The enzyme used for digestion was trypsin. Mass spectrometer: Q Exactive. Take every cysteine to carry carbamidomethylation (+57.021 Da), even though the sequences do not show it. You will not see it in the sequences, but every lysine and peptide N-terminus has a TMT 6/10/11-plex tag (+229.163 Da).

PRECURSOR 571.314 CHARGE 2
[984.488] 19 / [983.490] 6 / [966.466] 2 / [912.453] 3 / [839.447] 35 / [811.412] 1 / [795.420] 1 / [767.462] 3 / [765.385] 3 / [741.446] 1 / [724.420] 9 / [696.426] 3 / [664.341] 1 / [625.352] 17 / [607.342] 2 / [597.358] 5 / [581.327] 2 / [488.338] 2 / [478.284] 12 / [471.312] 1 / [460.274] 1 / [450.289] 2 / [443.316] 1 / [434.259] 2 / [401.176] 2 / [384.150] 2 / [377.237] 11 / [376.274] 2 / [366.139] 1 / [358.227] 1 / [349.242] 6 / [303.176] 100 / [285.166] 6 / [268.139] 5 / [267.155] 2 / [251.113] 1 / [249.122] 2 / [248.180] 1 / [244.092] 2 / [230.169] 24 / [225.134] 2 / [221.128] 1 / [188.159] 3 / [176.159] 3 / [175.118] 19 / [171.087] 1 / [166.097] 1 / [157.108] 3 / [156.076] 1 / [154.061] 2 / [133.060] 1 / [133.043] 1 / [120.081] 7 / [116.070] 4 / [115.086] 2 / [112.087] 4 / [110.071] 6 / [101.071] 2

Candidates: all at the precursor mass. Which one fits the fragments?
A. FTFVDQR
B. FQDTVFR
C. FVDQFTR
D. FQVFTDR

Best fit: A
Matched b and y ions stand at 9 for A, 3 for B, 3 for C and 3 for D.

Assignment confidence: 0.99
Peak labels:
- immonium Q, 101.071
- immonium R-NH3, 112.087
- immonium F, 120.081
- y1-H2O+, 157.108
- y1+, 175.118
- internal TF-CO, 221.128
- intact tag, 230.169
- internal DQ, 244.092
- internal TF, 249.122
- y2-H2O+, 285.166
- y2+, 303.176
- a1+, 349.242
- b1+, 377.237
- y3-NH3+, 401.176
- a2+, 450.289
- b2-H2O+, 460.274
- b2+, 478.284
- a3+, 597.358
- b3-H2O+, 607.342
- b3+, 625.352
- y5+, 664.341
- a4+, 696.426
- b4+, 724.420
- y6+, 765.385
- b5+, 839.447